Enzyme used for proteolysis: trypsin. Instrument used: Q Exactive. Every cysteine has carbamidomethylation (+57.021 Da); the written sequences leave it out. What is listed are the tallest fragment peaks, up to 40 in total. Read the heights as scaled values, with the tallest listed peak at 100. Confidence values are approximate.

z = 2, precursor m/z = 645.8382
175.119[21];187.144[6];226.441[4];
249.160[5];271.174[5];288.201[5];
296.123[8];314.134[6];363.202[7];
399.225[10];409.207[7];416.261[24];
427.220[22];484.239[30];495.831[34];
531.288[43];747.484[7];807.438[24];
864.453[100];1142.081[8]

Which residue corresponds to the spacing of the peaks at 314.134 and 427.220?
Gap: 113.086 | Match: leucine or isoleucine (L/I) | Residue mass: 113.084

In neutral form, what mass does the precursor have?
1289.662 Da, calculated as (m/z − 1.00728) × 2.

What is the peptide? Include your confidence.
{"[Gln->pyro-Glu]-QTTLGYIDQLR": "near certain, 99%"}

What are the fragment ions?
864.453 = y7, 531.288 = y4, 484.239 = b5, 416.261 = y3, 807.438 = y6, 427.220 = b4, 175.119 = y1, 399.225 = a4, 296.123 = b3-H2O, 409.207 = b4-H2O, 314.134 = b3, 271.174 = y2-NH3, 288.201 = y2

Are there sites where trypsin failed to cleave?
Zero missed sites.

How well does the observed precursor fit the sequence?
With a calculated m/z of 645.8381, the error comes to +0.2 ppm.

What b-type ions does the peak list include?
b3, b4 and b5.

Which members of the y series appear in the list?
y1, y2, y3, y4, y6 and y7.